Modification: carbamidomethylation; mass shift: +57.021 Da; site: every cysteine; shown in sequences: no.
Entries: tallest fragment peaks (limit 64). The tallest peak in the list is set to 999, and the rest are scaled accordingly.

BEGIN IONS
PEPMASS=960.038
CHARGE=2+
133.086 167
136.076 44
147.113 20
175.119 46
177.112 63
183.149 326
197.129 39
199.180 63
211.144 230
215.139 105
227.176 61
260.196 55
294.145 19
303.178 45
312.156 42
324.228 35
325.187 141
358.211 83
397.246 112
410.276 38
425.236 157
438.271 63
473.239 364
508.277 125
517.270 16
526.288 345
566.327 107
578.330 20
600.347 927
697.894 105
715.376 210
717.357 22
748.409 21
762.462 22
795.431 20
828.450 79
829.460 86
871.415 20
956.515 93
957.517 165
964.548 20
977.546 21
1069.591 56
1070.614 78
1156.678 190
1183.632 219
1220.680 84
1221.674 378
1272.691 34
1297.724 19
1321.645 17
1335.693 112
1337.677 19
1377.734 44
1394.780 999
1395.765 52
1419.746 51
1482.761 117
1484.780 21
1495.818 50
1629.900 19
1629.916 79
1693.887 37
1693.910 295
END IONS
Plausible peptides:
- LIPIFDPFSQGAM(ox)LILK | 0.90
PTMs: oxidation on M13
Calculated monoisotopic mass: 1918.0638 Da
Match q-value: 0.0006
Organism: Sordaria macrospora
Neutral mass: 1918.061 Da
Order taken from the database: P7-I15
Interpreted peaks:
m/z 147.113: y1
m/z 199.180: a2
m/z 227.176: b2
m/z 260.196: y2
m/z 324.228: b3
m/z 1156.678: y11-CH4SO
m/z 1220.680: y11
m/z 1335.693: y12
m/z 1482.761: y13

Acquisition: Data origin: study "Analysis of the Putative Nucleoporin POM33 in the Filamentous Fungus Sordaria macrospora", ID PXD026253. Organism: Sordaria macrospora. Recorded for this sample: material: mycelium; medium: biomalt maize medium (BMM), liquid; time: 3 days growth; extract: anti-TagRFP-T pulldown, in-gel tryptic digest. The protease used was trypsin. Note that the instrument was Q Exactive HF. Note that fragments of known charge are reported as if singly charged.